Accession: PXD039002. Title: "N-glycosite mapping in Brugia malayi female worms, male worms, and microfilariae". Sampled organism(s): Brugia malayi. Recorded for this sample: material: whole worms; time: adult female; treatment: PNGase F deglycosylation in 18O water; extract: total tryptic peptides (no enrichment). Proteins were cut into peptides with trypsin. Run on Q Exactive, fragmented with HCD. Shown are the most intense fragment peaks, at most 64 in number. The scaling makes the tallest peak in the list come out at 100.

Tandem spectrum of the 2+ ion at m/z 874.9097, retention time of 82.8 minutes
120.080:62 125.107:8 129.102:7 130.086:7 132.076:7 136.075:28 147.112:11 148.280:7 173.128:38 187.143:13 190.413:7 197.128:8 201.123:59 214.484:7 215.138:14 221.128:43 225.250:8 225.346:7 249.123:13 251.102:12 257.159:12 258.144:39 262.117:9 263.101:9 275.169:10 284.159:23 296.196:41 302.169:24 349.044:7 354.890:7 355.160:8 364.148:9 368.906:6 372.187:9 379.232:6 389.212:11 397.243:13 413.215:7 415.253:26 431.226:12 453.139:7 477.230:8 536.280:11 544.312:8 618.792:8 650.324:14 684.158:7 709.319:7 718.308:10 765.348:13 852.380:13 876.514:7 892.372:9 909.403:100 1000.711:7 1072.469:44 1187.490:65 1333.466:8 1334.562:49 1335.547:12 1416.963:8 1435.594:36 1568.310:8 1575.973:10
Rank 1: LSITFDYGSDNFNQK
Estimated confidence: 0.99
PTMs: none | Chemical formula: C78H113N19O27 | Calculated mass: 1747.8053 Da | Intensity explained: 82% | Bond coverage: 13 of 14 | Source protein: Vitellogenin domain-containing protein (Bm14109, A0A4E9FEZ1) | Species: Brugia malayi | Neutral mass: 1747.805 Da | Stretches of unproven order: L1-S2
Peak identities: immonium F = 120.08; y1-H2O+ = 129.10; y1-NH3+ = 130.09; immonium Y = 136.08; y1+ = 147.11; a2+ = 173.13; int. IT-CO = 187.14; int. IT-H2O = 197.13; b2+ = 201.12; int. IT = 215.14; int. TF-CO = 221.13; int. TF = 249.12; y2-H2O+ = 257.16; y2-NH3+ = 258.14; int. NF = 262.12; int. FD = 263.10; y2+ = 275.17; int. SIT-H2O = 284.16; b3-H2O+ = 296.20; int. SIT = 302.17; int. TFD = 364.15; y3-NH3+ = 372.19; y3+ = 389.21; b4-H2O+ = 397.24; b4+ = 415.25; int. ITFD = 477.23; y4+ = 536.28; b5-H2O+ = 544.31; y5+ = 650.32; y12++ = 718.31; y6+ = 765.35; y7+ = 852.38; y8-NH3+ = 892.37; y8+ = 909.40; y9+ = 1072.47; y10+ = 1187.49; y11+ = 1334.56; y12+ = 1435.59